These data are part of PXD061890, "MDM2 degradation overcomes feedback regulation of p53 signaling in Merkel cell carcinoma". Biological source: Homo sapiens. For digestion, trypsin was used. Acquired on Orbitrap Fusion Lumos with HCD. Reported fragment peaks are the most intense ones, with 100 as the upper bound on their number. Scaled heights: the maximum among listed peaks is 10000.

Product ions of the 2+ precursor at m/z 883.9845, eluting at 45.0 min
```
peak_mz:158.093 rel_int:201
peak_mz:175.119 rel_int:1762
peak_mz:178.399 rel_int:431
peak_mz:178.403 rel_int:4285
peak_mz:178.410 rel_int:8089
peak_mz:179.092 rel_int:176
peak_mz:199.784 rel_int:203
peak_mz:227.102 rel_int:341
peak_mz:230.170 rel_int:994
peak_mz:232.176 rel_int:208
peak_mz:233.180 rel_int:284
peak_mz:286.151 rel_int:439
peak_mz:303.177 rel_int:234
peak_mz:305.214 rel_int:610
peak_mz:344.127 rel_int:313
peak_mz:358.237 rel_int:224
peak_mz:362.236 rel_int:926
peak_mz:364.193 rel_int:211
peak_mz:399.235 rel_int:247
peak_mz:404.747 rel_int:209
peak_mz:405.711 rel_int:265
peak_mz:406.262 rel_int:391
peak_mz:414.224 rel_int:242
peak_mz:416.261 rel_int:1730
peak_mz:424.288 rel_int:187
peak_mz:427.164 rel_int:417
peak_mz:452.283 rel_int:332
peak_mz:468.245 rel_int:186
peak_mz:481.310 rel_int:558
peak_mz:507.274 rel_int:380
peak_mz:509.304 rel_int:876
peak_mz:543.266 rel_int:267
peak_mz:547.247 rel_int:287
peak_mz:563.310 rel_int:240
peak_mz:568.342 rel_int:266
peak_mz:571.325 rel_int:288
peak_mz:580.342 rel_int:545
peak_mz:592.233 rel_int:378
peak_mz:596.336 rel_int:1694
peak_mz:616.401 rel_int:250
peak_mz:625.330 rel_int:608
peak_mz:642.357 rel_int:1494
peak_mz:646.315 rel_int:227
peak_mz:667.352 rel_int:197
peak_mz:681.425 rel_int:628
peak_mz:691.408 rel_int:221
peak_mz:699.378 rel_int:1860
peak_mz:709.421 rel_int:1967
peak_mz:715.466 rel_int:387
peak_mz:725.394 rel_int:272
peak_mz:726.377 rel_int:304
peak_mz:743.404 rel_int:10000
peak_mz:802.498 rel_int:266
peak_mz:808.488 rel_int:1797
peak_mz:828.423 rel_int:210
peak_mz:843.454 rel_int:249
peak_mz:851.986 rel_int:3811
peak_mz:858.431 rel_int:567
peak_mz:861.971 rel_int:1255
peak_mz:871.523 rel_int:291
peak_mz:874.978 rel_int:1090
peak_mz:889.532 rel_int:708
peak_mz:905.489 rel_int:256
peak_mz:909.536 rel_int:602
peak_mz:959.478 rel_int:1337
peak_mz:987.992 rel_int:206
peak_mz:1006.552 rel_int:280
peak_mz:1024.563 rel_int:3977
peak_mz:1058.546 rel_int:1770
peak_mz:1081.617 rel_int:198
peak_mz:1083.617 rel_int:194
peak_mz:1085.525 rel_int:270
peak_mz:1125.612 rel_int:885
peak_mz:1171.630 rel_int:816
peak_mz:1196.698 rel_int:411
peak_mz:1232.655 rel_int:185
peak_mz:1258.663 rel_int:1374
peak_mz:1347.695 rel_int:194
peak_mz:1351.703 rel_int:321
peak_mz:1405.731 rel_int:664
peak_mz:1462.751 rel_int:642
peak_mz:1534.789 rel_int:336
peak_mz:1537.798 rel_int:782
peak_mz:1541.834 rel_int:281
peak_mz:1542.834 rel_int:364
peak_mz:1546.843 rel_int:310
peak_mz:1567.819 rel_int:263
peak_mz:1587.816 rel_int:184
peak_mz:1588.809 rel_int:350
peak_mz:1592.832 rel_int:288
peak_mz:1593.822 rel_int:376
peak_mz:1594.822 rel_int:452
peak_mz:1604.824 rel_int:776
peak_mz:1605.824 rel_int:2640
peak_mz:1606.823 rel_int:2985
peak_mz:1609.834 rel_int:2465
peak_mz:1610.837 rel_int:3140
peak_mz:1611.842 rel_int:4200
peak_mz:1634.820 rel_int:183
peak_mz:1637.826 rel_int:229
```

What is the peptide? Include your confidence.
(+304.21)-GFSIVTDTPELQR [confident, 99%]

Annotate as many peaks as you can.
158.093 → y1-NH3
175.119 → y1
227.102 → internal-PE
286.151 → y2-NH3
303.177 → y2
305.214 → cleaved tag
362.236 → b1
399.235 → y3-NH3
416.261 → y3
468.245 → internal-PELQ
481.310 → a2
509.304 → b2
568.342 → a3
596.336 → b3
625.330 → y5-NH3
642.357 → y5
681.425 → a4
691.408 → b4-H2O
709.421 → b4
725.394 → y6-H2O
726.377 → y6-NH3
743.404 → y6
808.488 → b5
858.431 → y7
874.978 → precursor-H2O 2+
909.536 → b6
959.478 → y8
1006.552 → b7-H2O
1024.563 → b7
1058.546 → y9
1125.612 → b8
1171.630 → y10
1258.663 → y11
1351.703 → b10
1405.731 → y12

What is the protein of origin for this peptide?
Isoform 2 of Nebulette (NEBL, O76041-2), residues 97 to 109.

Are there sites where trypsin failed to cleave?
No missed sites.

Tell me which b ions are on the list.
b1, b2, b3, b4, b5, b6, b7, b8 and b10.

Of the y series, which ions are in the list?
y1, y2, y3, y5, y6, y7, y8, y9, y10, y11 and y12.